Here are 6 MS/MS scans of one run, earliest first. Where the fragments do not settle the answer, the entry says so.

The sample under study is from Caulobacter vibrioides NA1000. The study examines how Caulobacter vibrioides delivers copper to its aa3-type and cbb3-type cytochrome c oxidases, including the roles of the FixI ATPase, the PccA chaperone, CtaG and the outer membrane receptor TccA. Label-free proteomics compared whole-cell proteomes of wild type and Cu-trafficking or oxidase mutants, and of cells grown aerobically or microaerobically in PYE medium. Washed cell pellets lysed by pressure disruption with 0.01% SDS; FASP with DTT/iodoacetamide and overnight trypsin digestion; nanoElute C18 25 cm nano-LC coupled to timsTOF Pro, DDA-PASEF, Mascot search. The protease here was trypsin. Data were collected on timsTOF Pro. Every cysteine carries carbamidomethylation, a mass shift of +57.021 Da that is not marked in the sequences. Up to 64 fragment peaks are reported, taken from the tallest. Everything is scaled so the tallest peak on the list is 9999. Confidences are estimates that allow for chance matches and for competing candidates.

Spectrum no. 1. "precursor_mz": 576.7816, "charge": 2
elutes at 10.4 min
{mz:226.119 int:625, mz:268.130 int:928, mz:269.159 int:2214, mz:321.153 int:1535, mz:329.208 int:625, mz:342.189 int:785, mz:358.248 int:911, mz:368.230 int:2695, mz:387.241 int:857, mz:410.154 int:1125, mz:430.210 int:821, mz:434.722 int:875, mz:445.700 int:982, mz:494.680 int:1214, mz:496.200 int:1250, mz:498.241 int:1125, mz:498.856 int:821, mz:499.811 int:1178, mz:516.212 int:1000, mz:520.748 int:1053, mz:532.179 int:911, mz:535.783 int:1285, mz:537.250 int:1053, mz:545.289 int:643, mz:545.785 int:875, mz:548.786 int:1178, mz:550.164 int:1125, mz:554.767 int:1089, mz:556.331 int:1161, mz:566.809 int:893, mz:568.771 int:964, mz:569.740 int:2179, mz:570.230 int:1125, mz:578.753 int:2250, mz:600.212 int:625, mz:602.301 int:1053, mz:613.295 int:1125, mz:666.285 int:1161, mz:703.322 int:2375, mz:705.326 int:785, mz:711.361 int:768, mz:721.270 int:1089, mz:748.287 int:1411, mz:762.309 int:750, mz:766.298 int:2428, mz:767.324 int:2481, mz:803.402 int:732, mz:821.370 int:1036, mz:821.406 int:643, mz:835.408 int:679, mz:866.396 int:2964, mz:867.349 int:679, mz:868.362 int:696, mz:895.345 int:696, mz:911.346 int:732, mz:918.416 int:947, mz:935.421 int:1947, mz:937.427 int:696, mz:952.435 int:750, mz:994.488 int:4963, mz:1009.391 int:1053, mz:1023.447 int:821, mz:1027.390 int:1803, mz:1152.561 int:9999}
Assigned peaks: 269.159 -> b3-18, 368.230 -> b4-18, 602.301 -> b6-18, 703.322 -> y7-64, 767.324 -> y7, 866.396 -> y8, 935.421 -> b9, 994.488 -> y9, 1152.561 -> precursor
Top hit: GTKVM(ox)SEADAK 0.90
Chemical formula: C46H81N13O19S; Error: -0.5 ppm; Species: Caulobacter vibrioides

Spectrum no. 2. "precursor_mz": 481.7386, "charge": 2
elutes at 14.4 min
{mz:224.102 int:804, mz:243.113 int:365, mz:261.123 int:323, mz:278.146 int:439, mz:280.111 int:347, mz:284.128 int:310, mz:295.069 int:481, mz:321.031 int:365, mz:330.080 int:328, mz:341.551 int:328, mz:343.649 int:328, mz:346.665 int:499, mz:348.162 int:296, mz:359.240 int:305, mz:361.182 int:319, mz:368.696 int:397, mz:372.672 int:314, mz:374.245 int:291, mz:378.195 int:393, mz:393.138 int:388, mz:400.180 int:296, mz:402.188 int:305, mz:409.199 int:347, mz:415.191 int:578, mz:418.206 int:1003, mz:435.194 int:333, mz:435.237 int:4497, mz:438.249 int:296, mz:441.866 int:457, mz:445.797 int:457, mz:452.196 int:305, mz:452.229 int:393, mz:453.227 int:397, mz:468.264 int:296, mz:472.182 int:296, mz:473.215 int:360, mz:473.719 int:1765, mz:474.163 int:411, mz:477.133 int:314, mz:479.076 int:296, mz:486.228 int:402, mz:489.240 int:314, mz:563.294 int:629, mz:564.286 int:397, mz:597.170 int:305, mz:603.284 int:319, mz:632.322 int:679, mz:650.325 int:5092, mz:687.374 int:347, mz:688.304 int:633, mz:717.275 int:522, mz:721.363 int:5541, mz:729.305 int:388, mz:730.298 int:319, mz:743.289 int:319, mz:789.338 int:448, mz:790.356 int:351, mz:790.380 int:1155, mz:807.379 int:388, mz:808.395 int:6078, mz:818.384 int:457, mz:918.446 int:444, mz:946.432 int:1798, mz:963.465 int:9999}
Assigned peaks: 224.102 -> b3-18, 261.123 -> internal PY, 361.182 -> y6^2, 400.180 -> b5, 418.206 -> y3-17, 435.237 -> y3, 453.227 -> y8^2, 563.294 -> y4, 632.322 -> y5-18, 650.325 -> y5, 721.363 -> y6, 790.380 -> y7-18, 808.395 -> y7
Top hit: GPSASQPYR 0.99
Chemical formula: C41H63N13O14; Error: +0.9 ppm; Species: Caulobacter vibrioides

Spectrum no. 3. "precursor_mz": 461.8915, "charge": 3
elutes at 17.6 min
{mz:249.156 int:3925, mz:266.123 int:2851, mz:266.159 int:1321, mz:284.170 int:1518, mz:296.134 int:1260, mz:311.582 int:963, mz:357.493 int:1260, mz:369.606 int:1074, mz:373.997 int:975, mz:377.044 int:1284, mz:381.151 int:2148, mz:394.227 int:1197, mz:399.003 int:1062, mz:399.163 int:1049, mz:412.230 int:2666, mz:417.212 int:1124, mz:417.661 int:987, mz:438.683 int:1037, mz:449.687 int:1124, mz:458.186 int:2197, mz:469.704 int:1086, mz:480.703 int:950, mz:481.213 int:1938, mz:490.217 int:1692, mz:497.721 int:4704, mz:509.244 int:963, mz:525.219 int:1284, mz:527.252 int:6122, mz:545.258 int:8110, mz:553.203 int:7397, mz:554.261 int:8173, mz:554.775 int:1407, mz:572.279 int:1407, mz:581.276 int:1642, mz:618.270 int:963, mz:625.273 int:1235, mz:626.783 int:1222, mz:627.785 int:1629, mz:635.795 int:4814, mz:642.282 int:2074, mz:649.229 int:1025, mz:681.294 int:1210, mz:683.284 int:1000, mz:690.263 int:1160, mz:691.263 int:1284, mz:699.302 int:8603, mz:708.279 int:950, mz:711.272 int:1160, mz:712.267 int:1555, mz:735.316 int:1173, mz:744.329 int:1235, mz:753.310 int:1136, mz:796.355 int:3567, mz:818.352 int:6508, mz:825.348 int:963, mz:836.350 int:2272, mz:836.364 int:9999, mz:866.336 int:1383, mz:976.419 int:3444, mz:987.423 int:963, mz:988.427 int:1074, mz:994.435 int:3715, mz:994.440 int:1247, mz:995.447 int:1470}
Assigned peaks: 497.721 -> b9^2, 554.775 -> y10^2, 625.273 -> b5, 976.419 -> b9-18, 994.440 -> b9, 995.447 -> b9 13C
Top hit: QFHPDTNPGDKK 0.80

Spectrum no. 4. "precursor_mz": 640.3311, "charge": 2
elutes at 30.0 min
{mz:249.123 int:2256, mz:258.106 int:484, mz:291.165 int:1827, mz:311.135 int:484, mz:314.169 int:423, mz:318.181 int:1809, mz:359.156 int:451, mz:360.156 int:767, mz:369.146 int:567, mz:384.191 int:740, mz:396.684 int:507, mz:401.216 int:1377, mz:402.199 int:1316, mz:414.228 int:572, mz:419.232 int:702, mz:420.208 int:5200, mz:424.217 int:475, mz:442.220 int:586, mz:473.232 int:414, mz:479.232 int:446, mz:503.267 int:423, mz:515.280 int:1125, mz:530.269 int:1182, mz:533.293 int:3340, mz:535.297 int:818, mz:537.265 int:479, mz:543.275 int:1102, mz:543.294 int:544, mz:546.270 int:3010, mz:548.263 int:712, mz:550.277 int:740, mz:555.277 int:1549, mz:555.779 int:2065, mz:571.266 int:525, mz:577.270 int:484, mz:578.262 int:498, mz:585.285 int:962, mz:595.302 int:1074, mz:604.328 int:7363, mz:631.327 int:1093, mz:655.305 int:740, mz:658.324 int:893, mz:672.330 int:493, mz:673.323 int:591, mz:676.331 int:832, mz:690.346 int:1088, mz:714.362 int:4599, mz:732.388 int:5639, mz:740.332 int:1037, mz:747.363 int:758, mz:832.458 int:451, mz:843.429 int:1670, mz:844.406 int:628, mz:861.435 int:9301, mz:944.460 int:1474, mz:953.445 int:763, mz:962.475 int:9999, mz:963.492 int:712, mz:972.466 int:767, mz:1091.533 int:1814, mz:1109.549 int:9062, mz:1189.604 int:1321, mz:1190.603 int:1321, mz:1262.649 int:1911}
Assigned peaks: 249.123 -> internal FT, 258.106 -> internal EQ, 291.165 -> y3, 314.169 -> internal ALE, 318.181 -> b3, 359.156 -> internal TEQ, 401.216 -> b4-18, 402.199 -> y4-18, 419.232 -> b4, 420.208 -> y4, 473.232 -> y9-17^2, 515.280 -> y5-18, 530.269 -> b5-18, 533.293 -> y5, 546.270 -> y10-18^2, 548.263 -> b5, 555.277 -> y10^2, 555.779 -> y10^2 13C, 604.328 -> y6, 631.327 -> precursor-18^2, 658.324 -> b6-18, 676.331 -> b6, 732.388 -> y7, 747.363 -> b7, 843.429 -> b8-17, 844.406 -> y8-17, 861.435 -> y8, 944.460 -> y9-18, 962.475 -> y9, 972.466 -> b9-17, 1091.533 -> y10-18, 1109.549 -> y10, 1190.603 -> y11-18
Top hit: AVFTEQALESGK 0.90
Chemical formula: C56H90N14O20; Error: +1.6 ppm

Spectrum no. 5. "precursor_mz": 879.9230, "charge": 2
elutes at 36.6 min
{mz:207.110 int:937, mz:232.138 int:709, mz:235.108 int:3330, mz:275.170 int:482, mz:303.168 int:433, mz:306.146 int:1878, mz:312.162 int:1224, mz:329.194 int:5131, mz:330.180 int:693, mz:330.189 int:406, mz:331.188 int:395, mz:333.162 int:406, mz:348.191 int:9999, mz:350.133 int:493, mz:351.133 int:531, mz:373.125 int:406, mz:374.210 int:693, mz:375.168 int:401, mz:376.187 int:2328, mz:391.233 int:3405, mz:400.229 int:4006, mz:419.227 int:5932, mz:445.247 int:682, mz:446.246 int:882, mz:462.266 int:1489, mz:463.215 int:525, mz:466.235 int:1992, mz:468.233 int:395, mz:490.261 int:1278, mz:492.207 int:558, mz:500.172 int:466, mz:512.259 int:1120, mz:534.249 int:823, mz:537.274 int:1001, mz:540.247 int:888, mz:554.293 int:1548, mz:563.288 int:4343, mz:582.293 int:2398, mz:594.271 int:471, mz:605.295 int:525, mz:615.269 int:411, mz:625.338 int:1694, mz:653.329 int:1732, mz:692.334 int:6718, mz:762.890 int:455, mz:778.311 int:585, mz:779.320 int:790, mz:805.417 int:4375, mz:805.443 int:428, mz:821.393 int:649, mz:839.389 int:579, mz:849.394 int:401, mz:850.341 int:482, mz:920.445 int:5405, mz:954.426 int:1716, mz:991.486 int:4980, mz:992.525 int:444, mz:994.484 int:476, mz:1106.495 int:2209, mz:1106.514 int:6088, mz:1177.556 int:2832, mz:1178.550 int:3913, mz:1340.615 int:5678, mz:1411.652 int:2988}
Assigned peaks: 207.110 -> a2, 232.138 -> y2, 235.108 -> b2, 306.146 -> internal AYA, 312.162 -> y3-17, 329.194 -> y3, 330.180 -> b3-18, 348.191 -> b3, 350.133 -> internal YAD, 391.233 -> a4, 400.229 -> y4, 419.227 -> b4, 554.293 -> a5, 563.288 -> y5, 582.293 -> b5, 625.338 -> a6, 653.329 -> b6, 692.334 -> y6, 805.417 -> y7, 821.393 -> b8-18, 839.389 -> b8, 920.445 -> y8, 954.426 -> b9, 991.486 -> y9, 1106.514 -> y10, 1177.556 -> y11, 1178.550 -> b11-18, 1340.615 -> y12, 1411.652 -> y13
Top hit: AYLAYADADIEYAPGR 0.99
Chemical formula: C80H115N19O26; Error: +3.1 ppm; Species: Caulobacter vibrioides

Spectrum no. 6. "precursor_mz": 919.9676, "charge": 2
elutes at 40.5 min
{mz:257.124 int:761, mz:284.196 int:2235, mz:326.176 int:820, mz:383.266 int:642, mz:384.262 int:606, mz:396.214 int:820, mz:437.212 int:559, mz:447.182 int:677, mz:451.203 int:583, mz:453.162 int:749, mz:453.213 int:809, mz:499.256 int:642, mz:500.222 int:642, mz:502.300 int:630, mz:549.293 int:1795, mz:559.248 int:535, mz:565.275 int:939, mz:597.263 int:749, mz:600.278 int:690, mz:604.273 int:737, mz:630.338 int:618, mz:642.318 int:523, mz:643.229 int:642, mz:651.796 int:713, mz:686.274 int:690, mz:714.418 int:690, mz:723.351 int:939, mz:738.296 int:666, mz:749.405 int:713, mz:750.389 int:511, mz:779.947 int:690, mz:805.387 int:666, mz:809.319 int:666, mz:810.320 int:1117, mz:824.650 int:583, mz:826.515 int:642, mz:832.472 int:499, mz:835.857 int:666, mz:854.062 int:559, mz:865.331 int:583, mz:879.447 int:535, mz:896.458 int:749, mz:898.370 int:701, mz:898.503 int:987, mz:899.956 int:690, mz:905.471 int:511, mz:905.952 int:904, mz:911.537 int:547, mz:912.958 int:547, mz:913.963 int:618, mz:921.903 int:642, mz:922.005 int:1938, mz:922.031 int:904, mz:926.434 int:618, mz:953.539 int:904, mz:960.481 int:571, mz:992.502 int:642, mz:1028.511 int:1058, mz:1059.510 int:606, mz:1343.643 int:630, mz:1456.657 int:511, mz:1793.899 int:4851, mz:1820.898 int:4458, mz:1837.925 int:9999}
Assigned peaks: 284.196 -> b3, 383.266 -> b4, 549.293 -> y5, 630.338 -> y6-18, 749.405 -> y7, 805.387 -> y15-17^2, 879.447 -> y8-17, 896.458 -> y8, 926.434 -> b9-17, 1456.657 -> y13
Top hit: VIAVDDQAMFTVTDSVK 0.90
Chemical formula: C80H131N19O28S; Error: +4.1 ppm; Species: Caulobacter vibrioides